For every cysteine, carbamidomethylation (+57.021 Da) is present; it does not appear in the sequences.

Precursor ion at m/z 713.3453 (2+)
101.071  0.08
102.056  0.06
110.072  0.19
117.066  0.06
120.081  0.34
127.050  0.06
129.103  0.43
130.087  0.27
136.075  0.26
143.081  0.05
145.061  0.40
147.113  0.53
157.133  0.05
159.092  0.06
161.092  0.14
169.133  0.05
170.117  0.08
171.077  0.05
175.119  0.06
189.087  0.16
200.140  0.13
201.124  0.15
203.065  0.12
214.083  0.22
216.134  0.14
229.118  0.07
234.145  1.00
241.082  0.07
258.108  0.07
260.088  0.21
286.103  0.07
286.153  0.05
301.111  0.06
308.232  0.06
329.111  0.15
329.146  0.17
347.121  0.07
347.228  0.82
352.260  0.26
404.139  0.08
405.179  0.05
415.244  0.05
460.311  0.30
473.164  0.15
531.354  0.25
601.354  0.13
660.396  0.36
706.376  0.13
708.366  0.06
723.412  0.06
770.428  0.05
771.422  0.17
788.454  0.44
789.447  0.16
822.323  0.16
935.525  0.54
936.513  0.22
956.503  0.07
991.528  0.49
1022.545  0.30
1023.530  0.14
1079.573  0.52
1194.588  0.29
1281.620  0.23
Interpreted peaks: y2 at 234.15, y3 at 347.23, y8 at 935.53, y1 at 147.11, y10 at 1079.57, y7 at 788.45, y1-H2O at 129.10, b1 at 145.06, y6 at 660.40, imm(F) at 120.08, y9 at 1022.55, y4 at 460.31, y11 at 1194.59, y1-NH3 at 130.09, y5 at 531.35, y12 at 1281.62, b2-H2O at 214.08, int SDG at 260.09, y7-NH3 at 771.42, int QEA at 329.15, b3-H2O at 329.11, int IS at 201.12, b5-H2O at 473.16, y2-H2O at 216.13, int SD at 203.07, imm(Q) at 101.07, b4 at 404.14, int QE at 258.11, b3 at 347.12, a1 at 117.07, imm(E) at 102.06, y7-H2O at 770.43, int FQE at 405.18
Assignment: [Carbamyl]-TSDGSFQEAIISK [confident, 99%]
Cleavages seen: 12 of 12 | Neutral mass: 1424.676 Da | Order not shown by the fragments: none

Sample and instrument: Species: Homo sapiens. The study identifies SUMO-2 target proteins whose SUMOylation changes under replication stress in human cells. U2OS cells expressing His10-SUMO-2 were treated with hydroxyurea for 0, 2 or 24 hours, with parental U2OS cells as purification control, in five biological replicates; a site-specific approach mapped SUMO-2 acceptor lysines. Experimental condition: strain: U2OS; treatment: untreated; time: 0 h; extract: His10-SUMO-2 conjugate purification (denaturing). Proteins were cut into peptides with trypsin. These are HCD spectra.